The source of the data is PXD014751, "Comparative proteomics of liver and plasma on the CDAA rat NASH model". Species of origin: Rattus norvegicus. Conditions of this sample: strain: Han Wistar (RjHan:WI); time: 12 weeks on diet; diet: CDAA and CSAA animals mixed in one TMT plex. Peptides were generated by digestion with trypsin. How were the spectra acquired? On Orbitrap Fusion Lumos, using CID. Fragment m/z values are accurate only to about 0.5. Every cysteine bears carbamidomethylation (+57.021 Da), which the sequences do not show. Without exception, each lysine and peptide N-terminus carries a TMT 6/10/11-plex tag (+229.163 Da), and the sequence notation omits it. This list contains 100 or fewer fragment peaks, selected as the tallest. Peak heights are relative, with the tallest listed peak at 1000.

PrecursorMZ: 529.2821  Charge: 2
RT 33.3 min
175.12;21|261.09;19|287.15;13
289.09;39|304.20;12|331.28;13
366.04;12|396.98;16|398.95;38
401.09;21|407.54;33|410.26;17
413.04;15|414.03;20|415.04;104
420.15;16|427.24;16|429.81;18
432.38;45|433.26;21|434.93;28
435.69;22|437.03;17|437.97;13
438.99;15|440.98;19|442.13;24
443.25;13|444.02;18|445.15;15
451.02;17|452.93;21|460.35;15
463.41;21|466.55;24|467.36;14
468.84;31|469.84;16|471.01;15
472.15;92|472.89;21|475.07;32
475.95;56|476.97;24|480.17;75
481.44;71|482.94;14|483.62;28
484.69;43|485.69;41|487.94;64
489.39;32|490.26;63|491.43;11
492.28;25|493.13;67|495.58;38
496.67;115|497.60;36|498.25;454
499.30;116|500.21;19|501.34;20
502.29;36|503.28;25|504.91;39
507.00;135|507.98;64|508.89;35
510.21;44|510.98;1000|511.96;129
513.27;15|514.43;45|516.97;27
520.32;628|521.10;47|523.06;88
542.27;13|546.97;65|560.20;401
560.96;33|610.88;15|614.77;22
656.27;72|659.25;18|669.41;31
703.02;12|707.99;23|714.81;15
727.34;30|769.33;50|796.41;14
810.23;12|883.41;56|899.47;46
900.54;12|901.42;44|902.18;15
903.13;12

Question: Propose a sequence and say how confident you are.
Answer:
- TNDVHSR, probability 95%

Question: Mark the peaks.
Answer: 175.12 = y1, 498.25 = y4, 727.34 = y6, 560.20 = b3, 883.41 = b6, 480.17 = y4-H2O, 520.32 = precursor-H2O^2, 499.30 = y4+i

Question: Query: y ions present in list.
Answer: y1, y4 and y6.

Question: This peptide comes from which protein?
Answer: 5'-nucleotidase (Nt5e, P21588), residues 36 to 42.

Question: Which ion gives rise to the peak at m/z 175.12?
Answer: The annotation at m/z 175.12 is y1, which stands for the last residue (R), charge 1+.

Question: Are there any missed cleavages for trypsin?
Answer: No site was missed.